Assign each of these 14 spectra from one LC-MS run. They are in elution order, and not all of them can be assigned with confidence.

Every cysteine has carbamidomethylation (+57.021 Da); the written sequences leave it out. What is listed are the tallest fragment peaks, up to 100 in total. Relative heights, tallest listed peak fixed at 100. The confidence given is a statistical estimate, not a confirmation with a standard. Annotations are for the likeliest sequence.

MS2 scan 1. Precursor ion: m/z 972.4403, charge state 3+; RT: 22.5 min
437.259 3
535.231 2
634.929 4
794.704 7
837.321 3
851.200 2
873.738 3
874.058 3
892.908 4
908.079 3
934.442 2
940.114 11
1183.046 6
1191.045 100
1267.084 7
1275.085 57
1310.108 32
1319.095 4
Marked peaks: y7 = 837.321, y23++ = 1191.045, y25++ = 1275.085, b5 = 535.231, b5-H3PO4 = 437.259
Plausible peptides:
  AKS(ph)PAPGLASGDRPPSVSSVHSEGDCNR (0.60)

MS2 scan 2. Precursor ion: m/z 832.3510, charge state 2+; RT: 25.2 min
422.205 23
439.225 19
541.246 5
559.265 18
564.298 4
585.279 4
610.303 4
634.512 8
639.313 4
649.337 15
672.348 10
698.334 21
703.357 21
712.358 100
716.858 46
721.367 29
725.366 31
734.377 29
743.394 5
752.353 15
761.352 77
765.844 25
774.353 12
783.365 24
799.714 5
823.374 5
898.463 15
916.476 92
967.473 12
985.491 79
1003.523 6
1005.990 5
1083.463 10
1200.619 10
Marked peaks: y4 = 422.205, y5 = 559.265, y6 = 672.348, y8 = 916.476, y9 = 1083.463, y12++ = 698.334, y5-H2O = 541.246, y8-H2O = 898.463, y9-H3PO4 = 985.491, y11-H3PO4 = 1200.619, y12-H3PO4++ = 649.337, p-H3PO4++ = 783.365
Plausible peptides:
  TS(ph)PSKS(ph)PFLHSGMK (0.85)
  T(ph)SPSKS(ph)PFLHSGMK (0.10)
Residues whose order the peaks leave open: T1-S2, P3-K5, P7-F8, S11-K14

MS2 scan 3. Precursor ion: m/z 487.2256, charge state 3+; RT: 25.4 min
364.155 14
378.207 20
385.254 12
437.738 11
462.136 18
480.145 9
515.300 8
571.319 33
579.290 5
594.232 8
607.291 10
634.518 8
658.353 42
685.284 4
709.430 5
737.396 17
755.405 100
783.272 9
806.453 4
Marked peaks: y3 = 385.254, y5 = 571.319, y6 = 658.353, y7 = 755.405, y7++ = 378.207, b5 = 480.145, y7-H2O = 737.396, b5-H2O = 462.136, b7-H3PO4 = 607.291
Plausible peptides:
  AGS(ph)PSPQPSGELPR (0.50)
  AGSPS(ph)PQPSGELPR (0.40)

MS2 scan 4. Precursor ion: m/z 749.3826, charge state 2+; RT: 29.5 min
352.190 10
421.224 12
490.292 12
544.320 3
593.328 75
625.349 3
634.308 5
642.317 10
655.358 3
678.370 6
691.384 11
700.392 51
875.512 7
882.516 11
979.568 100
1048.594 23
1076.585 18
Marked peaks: y4 = 544.320, y7 = 882.516, y8 = 979.568, y8++ = 490.292, y10++ = 642.317, y5-NH3 = 655.358, y9-H3PO4 = 1048.594, y10-H3PO4++ = 593.328, b4-H3PO4 = 421.224, p-H3PO4++ = 700.392
Plausible peptides:
  TLHS(ph)PPLQLQQR (0.90)
Residues whose order the peaks leave open: T1-L2, H3-S4, P6-Q8, L9-R12

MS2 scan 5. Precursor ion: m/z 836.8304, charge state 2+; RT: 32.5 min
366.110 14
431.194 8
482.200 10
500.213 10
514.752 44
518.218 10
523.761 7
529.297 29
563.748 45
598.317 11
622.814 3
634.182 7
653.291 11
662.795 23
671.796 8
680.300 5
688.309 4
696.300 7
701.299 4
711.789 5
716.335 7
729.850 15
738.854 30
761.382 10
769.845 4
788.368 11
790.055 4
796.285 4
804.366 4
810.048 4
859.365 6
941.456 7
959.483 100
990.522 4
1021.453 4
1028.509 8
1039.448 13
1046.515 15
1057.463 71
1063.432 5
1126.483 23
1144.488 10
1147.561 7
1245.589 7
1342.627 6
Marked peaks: y5 = 529.297, y6 = 696.300, y7 = 859.365, y9 = 1057.463, y10 = 1144.488, y12++ = 671.796, y6-H3PO4 = 598.317, y7-H3PO4 = 761.382, y9-H3PO4 = 959.483, y9-H2O = 1039.448, y10-H3PO4 = 1046.515, y10-H2O = 1126.483, y10-H3PO4++ = 523.761, y10-H2O++ = 563.748, y11-H3PO4 = 1147.561, y12-H3PO4++ = 622.814, y12-H2O++ = 662.795, b4-H3PO4 = 431.194, b5-H3PO4 = 518.218, b7-H3PO4 = 716.335, b7-H2O = 796.285
Plausible peptides:
  YS(ph)PTSPTYS(ph)PTSPK (0.85)
  YSPT(ph)SPTYS(ph)PTSPK (0.10)
Residues whose order the peaks leave open: Y1-S2, P3-T4, P6-T7, P10-K14

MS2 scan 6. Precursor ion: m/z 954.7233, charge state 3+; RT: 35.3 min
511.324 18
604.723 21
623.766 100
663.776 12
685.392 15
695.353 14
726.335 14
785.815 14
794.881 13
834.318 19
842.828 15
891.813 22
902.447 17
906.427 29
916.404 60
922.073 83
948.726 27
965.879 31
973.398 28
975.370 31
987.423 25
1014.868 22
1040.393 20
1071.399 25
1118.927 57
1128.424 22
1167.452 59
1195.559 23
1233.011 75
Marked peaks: y5 = 511.324, y7 = 685.392, y11 = 1195.559, y20++ = 1167.452, b9 = 1071.399, b10++ = 604.723, b14++ = 834.318, b15++ = 891.813, b9-H3PO4 = 973.398, b12-H3PO4++ = 663.776, b15-H3PO4++ = 842.828, b17-H2O++ = 1014.868, b18-H3PO4++ = 1040.393, p-H3PO4+++ = 922.073, p-H2O+++ = 948.726
Plausible peptides:
  GRLDSS(ph)EMDHSENEDYTMSSPLPGK (0.45)
  GRLDS(ph)SEMDHSENEDYTMSSPLPGK (0.40)

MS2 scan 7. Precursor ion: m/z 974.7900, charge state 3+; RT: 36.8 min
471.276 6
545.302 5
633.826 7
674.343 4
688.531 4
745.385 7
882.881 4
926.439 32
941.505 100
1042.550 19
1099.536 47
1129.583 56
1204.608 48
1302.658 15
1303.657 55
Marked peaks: y4 = 545.302, y5 = 674.343, y6 = 745.385, y8 = 941.505, y9 = 1042.550, y10 = 1129.583, y21-H3PO4++ = 1099.536, y23-H3PO4++ = 1204.608, y25-H3PO4++ = 1303.657
Plausible peptides:
  M(ox)APTPIPTRS(ph)PSDSSTASTPVAEQIER (0.45)
  M(ox)APTPIPTRSPSDS(ph)STASTPVAEQIER (0.10)
  M(ox)APTPIPTRSPS(ph)DSSTASTPVAEQIER (0.10)
  M(ox)APTPIPTRSPSDSS(ph)TASTPVAEQIER (0.10)

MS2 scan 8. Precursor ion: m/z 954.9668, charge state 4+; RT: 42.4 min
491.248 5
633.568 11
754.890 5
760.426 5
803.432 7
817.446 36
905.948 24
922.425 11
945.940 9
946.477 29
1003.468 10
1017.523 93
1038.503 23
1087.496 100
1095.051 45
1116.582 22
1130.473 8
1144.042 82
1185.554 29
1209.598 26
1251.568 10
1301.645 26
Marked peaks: y5 = 491.248, y8 = 760.426, y9 = 817.446, y10 = 946.477, y11 = 1017.523, y12 = 1116.582, y14 = 1301.645, b20++ = 1003.468, b22++ = 1087.496, b23++ = 1144.042, b22-H3PO4++ = 1038.503, b23-H3PO4++ = 1095.051, b24-H2O++ = 1185.554, b25-H3PO4++ = 1209.598
Plausible peptides:
  SLDGAAAVDSADRS(ph)PRPTSAPAITQGQVAEGGVLDASAK (0.45)
  SLDGAAAVDSADRSPRPTS(ph)APAITQGQVAEGGVLDASAK (0.15)
  SLDGAAAVDS(ph)ADRSPRPTSAPAITQGQVAEGGVLDASAK (0.10)
  S(ph)LDGAAAVDSADRSPRPTSAPAITQGQVAEGGVLDASAK (0.10)

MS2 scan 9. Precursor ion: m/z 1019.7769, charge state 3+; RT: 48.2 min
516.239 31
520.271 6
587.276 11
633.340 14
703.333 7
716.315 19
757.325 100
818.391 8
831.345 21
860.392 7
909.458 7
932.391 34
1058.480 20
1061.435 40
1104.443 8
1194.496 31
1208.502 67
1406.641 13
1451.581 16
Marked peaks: y4 = 516.239, y5 = 587.276, y6 = 716.315, y7 = 831.345, y8 = 932.391, y9 = 1061.435, y10 = 1208.502, y13 = 1451.581, b13 = 1406.641
Plausible peptides:
  IKGSS(ph)PGIQDTLEAEDGAFETDEAPEDR (0.65)
  IKGS(ph)SPGIQDTLEAEDGAFETDEAPEDR (0.15)
  IKGSSPGIQDT(ph)LEAEDGAFETDEAPEDR (0.05)

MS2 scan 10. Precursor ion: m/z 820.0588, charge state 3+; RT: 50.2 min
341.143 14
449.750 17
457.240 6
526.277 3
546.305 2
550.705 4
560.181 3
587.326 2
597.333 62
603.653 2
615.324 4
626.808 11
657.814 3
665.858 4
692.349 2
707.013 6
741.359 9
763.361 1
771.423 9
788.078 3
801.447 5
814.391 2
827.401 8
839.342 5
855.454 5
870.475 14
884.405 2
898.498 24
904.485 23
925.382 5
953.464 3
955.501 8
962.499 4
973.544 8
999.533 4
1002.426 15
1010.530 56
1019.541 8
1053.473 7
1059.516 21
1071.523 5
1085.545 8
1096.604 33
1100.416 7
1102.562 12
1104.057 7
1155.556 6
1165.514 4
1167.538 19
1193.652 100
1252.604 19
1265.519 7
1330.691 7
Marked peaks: y7 = 801.447, y8 = 898.498, y8++ = 449.750, y9 = 999.533, y10 = 1096.604, y11 = 1193.652, y11++ = 597.333, y12 = 1330.691, y12++ = 665.858, y17++ = 953.464, y19++ = 1059.516, b4 = 341.143, b12 = 1265.519, y17-H3PO4++ = 904.485, y19-H3PO4++ = 1010.530, b12-H3PO4 = 1167.538, p-NH3+++ = 814.391
Plausible peptides:
  GPGEPDSPT(ph)PLHPPTPPILSTDR (0.45)
  GPGEPDS(ph)PTPLHPPTPPILSTDR (0.45)

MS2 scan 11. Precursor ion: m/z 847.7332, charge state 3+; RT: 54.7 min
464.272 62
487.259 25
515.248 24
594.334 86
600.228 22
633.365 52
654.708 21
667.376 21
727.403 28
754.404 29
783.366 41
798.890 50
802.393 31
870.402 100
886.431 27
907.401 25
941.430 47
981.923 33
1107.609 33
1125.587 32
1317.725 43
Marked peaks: y7 = 783.366, y8 = 870.402, y9 = 941.430, b5 = 515.248, b7 = 727.403
Plausible peptides:
  TDQGILVTNQDACALASSVSS(ph)PVK (0.40)
  TDQGILVTNQDACALASSVS(ph)SPVK (0.20)

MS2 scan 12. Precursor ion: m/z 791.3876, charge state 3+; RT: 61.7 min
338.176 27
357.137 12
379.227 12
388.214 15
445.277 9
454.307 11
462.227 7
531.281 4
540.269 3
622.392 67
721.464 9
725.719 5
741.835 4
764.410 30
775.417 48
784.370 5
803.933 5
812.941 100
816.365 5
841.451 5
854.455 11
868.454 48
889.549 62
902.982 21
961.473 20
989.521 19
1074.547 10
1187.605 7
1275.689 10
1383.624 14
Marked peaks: y2 = 338.176, y6 = 775.417, y6++ = 388.214, y8 = 961.473, y9 = 1074.547, y14++ = 764.410, y15++ = 812.941, b4 = 357.137, y15-H2O++ = 803.933, y16-H3PO4++ = 854.455, y17-H3PO4++ = 902.982
Plausible peptides:
  DSGPLPT(ph)PPGVSLLGEPPKDYR (0.90)
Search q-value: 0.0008
Residues whose order the peaks leave open: D1-P4, L5-T7, P9-L13, G15-E16, P17-D20, Y21-R22

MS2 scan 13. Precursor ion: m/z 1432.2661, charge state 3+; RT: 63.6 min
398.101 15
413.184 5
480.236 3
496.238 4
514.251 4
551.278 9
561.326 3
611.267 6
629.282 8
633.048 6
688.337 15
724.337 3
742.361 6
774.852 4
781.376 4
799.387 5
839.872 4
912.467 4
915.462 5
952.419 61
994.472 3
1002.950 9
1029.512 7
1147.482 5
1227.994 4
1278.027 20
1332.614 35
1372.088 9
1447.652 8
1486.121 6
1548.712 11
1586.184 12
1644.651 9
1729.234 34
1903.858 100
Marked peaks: y4 = 480.236, y5 = 551.278, y6 = 688.337, y8 = 915.462, y9 = 1029.512, y12 = 1332.614, y13 = 1447.652, y13++ = 724.337, y14 = 1548.712, y14++ = 774.852, y17 = 1903.858, y17++ = 952.419, y18++ = 1002.950, y20++ = 1147.482, y22++ = 1278.027, b3 = 398.101, b5-H3PO4 = 514.251, b6-H3PO4 = 629.282, b7-H3PO4 = 742.361, b8-H3PO4 = 799.387, b9-H3PO4 = 912.467
Plausible peptides:
  S(ph)TELTDLGLDSLDNSVTCECTPEETDSSENNLHADFAK (0.40)
  ST(ph)ELTDLGLDSLDNSVTCECTPEETDSSENNLHADFAK (0.25)
  STELT(ph)DLGLDSLDNSVTCECTPEETDSSENNLHADFAK (0.15)

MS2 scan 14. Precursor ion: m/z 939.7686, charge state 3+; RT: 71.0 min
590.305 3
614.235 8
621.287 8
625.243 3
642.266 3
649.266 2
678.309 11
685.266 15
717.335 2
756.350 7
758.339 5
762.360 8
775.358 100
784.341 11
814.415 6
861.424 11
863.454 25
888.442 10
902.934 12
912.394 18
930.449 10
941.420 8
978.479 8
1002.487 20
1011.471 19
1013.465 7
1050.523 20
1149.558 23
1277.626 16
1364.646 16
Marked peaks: y5 = 621.287, y6 = 678.309, y7 = 775.358, y8 = 888.442, y9 = 1002.487, y10 = 1149.558, y11 = 1277.626, y12 = 1364.646, b5 = 649.266, b6 = 762.360, b7 = 861.424, y7-NH3 = 758.339, b8-H3PO4 = 930.449, b17-NH3++ = 1013.465
Plausible peptides:
  YHFSNLVS(ph)PTNLSQFNLPGPSMMR (0.90)
  YHFSNLVSPT(ph)NLSQFNLPGPSMMR (0.05)
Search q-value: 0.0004
Residues whose order the peaks leave open: Y1-N5, S8-L12, P20-R24

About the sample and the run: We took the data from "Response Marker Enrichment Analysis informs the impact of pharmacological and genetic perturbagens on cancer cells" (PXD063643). Organism: Homo sapiens. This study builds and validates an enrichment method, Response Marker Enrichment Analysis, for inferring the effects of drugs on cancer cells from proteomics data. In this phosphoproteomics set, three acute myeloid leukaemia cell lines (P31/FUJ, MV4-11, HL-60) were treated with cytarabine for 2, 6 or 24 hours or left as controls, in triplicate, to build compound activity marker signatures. The sample: strain: MV4-11; material: acute myeloid leukaemia cell line cells; health: acute myeloid leukaemia; extract: phosphopeptide enrichment (TiO2). Digested with trypsin. MS/MS acquired on Q Exactive.